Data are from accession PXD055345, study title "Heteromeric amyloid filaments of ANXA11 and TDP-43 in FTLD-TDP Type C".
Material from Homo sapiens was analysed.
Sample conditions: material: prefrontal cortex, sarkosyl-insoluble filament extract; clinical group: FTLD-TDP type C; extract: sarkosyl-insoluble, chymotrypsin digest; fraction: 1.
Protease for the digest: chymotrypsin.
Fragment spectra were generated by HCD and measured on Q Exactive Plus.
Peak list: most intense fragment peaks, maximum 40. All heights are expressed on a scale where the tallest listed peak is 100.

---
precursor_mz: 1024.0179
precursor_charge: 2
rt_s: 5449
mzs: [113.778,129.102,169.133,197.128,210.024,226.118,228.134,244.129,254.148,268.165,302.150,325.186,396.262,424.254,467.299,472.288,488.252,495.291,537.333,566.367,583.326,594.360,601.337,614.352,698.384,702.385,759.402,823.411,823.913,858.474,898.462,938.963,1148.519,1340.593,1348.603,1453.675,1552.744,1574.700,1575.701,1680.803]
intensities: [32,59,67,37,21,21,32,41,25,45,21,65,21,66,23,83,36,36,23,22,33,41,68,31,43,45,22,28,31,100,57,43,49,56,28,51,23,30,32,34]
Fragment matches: 1340.59 y12, 1453.68 y13, 1552.74 y14, 1680.80 y16, 938.96 y18^2, 268.17 b3, 424.25 b5, 495.29 b6, 594.36 b7, 396.26 a5, 467.30 a6, 566.37 a7, 228.13 int VGA, 254.15 int PVG, 325.19 int PVGA
Sequence: GLPVGAVINC[+57.0215]ADNTGAKNLY
Match confidence: fairly confident, 90%
Modified residues: carbamidomethylation on C10
Chemical formula: C88H143N25O29S
Theoretical neutral mass: 2046.0204 Da
Precursor mass error: +0.4 ppm
Bonds covered: 7 of 19
Protein match: Large ribosomal subunit protein uL14 (RPL23, P62829)
Position in protein: 19-38